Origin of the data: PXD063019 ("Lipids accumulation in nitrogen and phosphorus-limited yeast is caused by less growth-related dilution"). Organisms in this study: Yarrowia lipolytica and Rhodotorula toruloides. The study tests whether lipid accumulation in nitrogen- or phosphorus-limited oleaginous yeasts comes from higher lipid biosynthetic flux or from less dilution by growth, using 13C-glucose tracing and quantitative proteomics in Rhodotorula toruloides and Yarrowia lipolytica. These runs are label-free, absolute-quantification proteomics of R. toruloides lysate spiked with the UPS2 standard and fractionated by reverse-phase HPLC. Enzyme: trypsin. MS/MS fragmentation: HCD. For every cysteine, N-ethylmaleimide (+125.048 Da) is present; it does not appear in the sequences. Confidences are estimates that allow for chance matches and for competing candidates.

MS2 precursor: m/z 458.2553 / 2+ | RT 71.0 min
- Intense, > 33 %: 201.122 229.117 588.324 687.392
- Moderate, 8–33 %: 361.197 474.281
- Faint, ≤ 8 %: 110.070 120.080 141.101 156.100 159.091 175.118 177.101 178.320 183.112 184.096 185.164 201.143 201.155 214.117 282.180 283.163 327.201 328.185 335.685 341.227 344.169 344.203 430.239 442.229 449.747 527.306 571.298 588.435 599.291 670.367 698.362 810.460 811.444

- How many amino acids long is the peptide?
  7 residues in total.

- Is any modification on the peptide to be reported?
  No, none.

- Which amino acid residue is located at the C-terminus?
  R (arginine).

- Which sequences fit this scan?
  DLVNLWR (near certain)

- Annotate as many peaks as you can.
  - 159.091: imm(W)
- 175.118: y1
- 201.122: a2
- 214.117: internal VN
- 229.117: b2
- 327.201: internal LVN
- 328.185: b3
- 335.685: y5-NH3^2
- 344.169: y2-NH3
- 344.203: y5^2
- 361.197: y2
- 442.229: b4
- 449.747: prec-NH3^2
- 474.281: y3
- 571.298: y4-NH3
- 588.324: y4
- 670.367: y5-NH3
- 687.392: y5